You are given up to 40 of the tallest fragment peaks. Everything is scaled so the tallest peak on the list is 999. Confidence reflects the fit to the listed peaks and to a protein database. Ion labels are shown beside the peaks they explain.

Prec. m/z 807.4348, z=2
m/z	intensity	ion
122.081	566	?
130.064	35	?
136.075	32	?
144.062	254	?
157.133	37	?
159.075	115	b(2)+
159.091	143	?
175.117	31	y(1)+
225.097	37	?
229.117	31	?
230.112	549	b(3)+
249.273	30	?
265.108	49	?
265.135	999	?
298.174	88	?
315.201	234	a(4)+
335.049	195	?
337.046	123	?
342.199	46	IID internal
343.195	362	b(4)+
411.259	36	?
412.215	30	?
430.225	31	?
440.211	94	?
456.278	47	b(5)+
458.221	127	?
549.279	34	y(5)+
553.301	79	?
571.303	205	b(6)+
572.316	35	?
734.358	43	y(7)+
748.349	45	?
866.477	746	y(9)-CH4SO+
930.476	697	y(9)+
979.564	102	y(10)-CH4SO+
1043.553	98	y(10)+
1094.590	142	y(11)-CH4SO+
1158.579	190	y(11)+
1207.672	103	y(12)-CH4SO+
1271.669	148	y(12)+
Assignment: TGAIIDIPVGQGM[Oxidation]LGR (confidence 0.99)
PTMs: oxidation on M13
Monoisotopic mass: 1612.8607 Da
Mass error: -3.5 ppm
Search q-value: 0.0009
Measured neutral mass: 1612.855 Da

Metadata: Shipboard incubation experiments with natural coastal Antarctic phytoplankton communities tested whether zinc, iron and vitamin B12 limit growth. Seawater was amended with iron, zinc, B12, combinations, or the iron chelator desferrioxamine B, and the biomass was analysed by metaproteomics to detect zinc and iron stress proteins. Experimental condition: organism: marine phytoplankton community (marine metagenome); material: seawater particulate biomass on GFF filter; setting: coastal Antarctic surface ocean, shipboard incubation; treatment: iron + zinc. The peptides come from proteins digested with trypsin. The measurements were made on Orbitrap Fusion.